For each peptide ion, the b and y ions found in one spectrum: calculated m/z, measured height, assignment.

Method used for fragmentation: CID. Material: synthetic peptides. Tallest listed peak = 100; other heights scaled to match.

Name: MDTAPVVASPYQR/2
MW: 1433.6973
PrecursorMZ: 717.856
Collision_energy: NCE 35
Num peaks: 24
247.075 2 b2
303.178 1 y2
348.122 7 b3
410.719 1 y7²⁺
419.159 13 b4
460.253 1 y8²⁺
466.241 2 y3
508.780 29 y9²⁺
516.212 2 b5
544.298 7 y10²⁺
563.294 31 y4
594.822 7 y11²⁺
615.281 13 b6
650.326 53 y5
652.336 4 y12²⁺
785.386 24 b8
820.431 28 y7
872.418 15 b9
919.500 5 y8
1016.552 100 y9
1087.589 5 y10
1132.534 2 b11
1188.637 2 y11
1260.593 4 b12

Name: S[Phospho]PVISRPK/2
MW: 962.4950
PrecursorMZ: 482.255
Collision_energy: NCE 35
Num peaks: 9
244.166 4 y2
350.229 28 y6²⁺
364.127 7 b3
398.756 100 y7²⁺
400.267 4 y3
487.299 7 y4
600.383 27 y5
699.451 2 y6
720.344 3 b6

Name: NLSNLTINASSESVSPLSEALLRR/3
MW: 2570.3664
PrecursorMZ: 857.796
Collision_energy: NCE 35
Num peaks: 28
315.166 2 b3
429.209 2 b4
527.822 2 y9²⁺
542.293 8 b5
571.338 7 y10²⁺
620.872 2 y11²⁺
628.425 1 y5
643.341 3 b6
664.388 4 y12²⁺
728.910 5 y13²⁺
756.425 5 b7
757.468 3 y6
772.426 8 y14²⁺
815.942 22 y15²⁺
844.500 2 y7
851.460 3 y16²⁺
870.468 1 b8
908.482 70 y17²⁺
941.505 4 b9
965.024 45 y18²⁺
1015.547 97 y19²⁺
1028.537 2 b10
1054.637 1 y9
1072.089 26 y20²⁺
1115.569 6 b11
1129.111 48 y21²⁺
1141.669 1 y10
1172.627 100 y22²⁺

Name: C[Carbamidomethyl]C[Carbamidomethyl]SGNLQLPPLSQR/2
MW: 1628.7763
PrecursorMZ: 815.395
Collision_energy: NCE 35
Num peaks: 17
303.178 1 y2
390.210 8 y3
579.165 2 b5
600.346 4 y5
692.249 3 b6
697.399 100 y6
735.380 1 y13²⁺
810.483 7 y7
933.392 24 b8
938.542 7 y8
1030.444 1 b9
1051.626 3 y9
1222.690 1 y11
1240.581 8 b11
1309.722 3 y12
1327.613 2 b12
1455.672 1 b13